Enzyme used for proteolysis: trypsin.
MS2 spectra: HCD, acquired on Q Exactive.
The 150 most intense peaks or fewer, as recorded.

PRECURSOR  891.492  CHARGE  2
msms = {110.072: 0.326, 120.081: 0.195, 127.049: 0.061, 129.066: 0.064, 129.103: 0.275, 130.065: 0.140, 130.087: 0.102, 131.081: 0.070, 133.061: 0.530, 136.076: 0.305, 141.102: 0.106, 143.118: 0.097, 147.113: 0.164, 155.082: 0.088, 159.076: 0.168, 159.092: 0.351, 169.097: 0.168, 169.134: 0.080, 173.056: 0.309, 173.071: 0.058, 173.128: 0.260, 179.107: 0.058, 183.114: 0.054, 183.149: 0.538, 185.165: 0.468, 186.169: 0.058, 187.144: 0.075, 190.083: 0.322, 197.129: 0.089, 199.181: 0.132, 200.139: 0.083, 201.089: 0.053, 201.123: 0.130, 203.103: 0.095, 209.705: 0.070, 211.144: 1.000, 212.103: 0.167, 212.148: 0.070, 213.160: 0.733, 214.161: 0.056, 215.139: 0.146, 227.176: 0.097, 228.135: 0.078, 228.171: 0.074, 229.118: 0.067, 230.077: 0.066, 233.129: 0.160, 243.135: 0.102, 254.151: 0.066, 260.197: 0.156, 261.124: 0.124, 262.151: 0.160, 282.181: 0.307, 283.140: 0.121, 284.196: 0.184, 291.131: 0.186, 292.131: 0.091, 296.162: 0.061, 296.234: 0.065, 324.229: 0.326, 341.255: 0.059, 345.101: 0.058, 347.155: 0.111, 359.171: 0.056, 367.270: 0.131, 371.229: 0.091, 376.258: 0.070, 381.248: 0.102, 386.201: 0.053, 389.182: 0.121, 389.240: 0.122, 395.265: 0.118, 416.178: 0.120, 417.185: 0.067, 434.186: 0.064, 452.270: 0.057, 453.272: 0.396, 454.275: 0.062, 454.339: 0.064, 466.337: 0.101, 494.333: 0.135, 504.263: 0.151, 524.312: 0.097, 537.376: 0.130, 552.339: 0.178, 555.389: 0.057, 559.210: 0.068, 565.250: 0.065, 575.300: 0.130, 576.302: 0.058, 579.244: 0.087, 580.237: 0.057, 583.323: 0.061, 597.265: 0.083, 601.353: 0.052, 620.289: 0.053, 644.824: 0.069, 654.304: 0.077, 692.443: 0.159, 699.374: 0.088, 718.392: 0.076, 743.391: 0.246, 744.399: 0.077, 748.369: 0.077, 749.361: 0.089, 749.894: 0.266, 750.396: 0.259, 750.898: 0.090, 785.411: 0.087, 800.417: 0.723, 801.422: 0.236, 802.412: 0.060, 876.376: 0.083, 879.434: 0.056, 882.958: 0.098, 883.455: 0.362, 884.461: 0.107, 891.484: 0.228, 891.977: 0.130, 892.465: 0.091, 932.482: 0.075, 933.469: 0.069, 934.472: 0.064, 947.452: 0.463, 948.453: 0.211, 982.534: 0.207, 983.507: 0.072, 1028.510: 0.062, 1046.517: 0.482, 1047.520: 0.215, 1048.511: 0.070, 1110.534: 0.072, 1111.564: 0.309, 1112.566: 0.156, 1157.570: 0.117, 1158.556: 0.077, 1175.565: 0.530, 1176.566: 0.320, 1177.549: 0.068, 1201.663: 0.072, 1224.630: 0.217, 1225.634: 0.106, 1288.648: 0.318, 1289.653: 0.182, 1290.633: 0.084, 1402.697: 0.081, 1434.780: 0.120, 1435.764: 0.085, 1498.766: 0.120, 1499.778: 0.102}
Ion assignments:
mz,ion
147.113,y1 +K
260.197,y2 +L
389.240,y3 +E
504.263,y4 +D
575.300,y5 +A
743.391,y7 +PA
800.417,y8 +G
947.452,y9 +M(+15.99)
1046.517,y10 +V
1175.565,y11 +E
1288.648,y12 +I
644.824,y12^2+
1498.766,y14 +PL
749.894,y14^2+
785.411,y15^2+ +A
213.160,b2 +LV
284.196,b3 +A
381.248,b4 +P
494.333,b5 +L
129.103,y1-H2O
130.087,y1-NH3
371.229,y3-H2O
883.455,y9-CH4SO
1028.510,y10-H2O
1111.564,y11-CH4SO
1157.570,y11-H2O
1434.780,y14-CH4SO
185.165,a2
466.337,a5
891.484,precursor^2+
282.181,internal APL
324.229,internal PLI
395.265,internal APLI
453.272,internal PLIE
552.339,internal PLIEV
699.374,internal PLIEVM(+15.99)
186.169,a2 isotope
214.161,b2 isotope
454.275,internal PLIE isotope
576.302,y5 isotope
744.399,y7 isotope
750.396,y14^2+ isotope
750.898,y14^2+ 2nd isotope
801.422,y8 isotope
884.461,y9-CH4SO isotope
891.977,precursor^2+ isotope
948.453,y9 isotope
1047.520,y10 isotope
1112.566,y11-CH4SO isotope
1176.566,y11 isotope
1289.653,y12 isotope
1499.778,y14 isotope
First choice: LVAPLIEVM(+15.99)GPAADELK
Certainty: confident
Close rivals: none
Formula: C80H136N18O25S; Theoretical neutral mass: 1780.9645 Da; Intensity explained: 48%; Cleavages seen: 14 of 16; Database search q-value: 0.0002; Measured neutral mass: 1780.969 Da; Order not shown by the fragments: L1-V2, P11-A12